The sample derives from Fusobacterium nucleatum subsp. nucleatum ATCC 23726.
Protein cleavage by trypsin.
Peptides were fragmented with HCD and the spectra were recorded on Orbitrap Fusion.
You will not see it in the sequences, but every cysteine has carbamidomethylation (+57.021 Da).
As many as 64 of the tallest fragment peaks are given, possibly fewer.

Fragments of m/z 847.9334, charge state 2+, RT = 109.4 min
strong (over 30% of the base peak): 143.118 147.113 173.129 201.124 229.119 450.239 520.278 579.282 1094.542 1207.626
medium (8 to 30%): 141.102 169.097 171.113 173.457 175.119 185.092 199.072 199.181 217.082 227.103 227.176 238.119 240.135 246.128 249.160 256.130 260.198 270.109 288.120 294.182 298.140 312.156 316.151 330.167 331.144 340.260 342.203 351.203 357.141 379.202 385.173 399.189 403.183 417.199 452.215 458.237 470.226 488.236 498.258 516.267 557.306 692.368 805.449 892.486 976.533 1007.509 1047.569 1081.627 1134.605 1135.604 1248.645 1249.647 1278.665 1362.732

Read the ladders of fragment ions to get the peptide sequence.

Precursor m/z 847.9334, charge 2+, neutral mass 1693.852 Da.

The y ladder begins at 19.018 (water plus a proton) and is read from the C-terminus:
y1 147.113: +128.095 = K
y3 379.202: +232.089 = tentatively M + T, order unknown
y4 450.239: +71.037 = A
y5 579.282: +129.043 = E
y6 692.368: +113.086 = L/I
y7 805.449: +113.081 = L/I
y8 892.486: +87.037 = S
y9 1007.509: +115.023 = D
y10 1094.542: +87.033 = S
y11 1207.626: +113.084 = L/I
y12 1278.665: +71.039 = A
Delta mass, final y ion to intact peptide (MH+): 416.19 = a gap, not read here

Here is the b series, read from the N-terminus and starting from a proton (1.007):
b2 201.124: +200.117 = tentatively L/I + S, or T + V, order unknown
b3 316.151: +115.027 = D
b4 417.199: +101.048 = T
b5 488.236: +71.037 = A

From these steps alone: {200.117}DTALSDSLLEA{232.089}K. Each L may be isoleucine.

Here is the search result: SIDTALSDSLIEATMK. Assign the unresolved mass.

The gap of 200.117 is SI, calculated 200.116.
The gap of 232.089 is TM, calculated 232.088.
The peptide's calculated mass is 1693.844 Da.

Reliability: 99%
Fragment assignments: 147.11 y1 | 173.13 a2 | 199.07 int. DT-H2O | 199.18 int. LI-CO | 201.12 b2 | 217.08 int. DT | 227.18 int. LI | 229.12 int. ID | 270.11 int. DTA-H2O | 288.12 int. DTA | 298.14 b3-H2O | 312.16 int. IDT-H2O | 316.15 b3 | 330.17 int. IDT | 379.20 y3 | 399.19 b4-H2O | 403.18 int. LSDS | 417.20 b4 | 450.24 y4 | 470.23 b5-H2O | 488.24 b5 | 579.28 y5 | 692.37 y6 | 805.45 y7 | 892.49 y8 | 1007.51 y9 | 1094.54 y10 | 1207.63 y11 | 1278.67 y12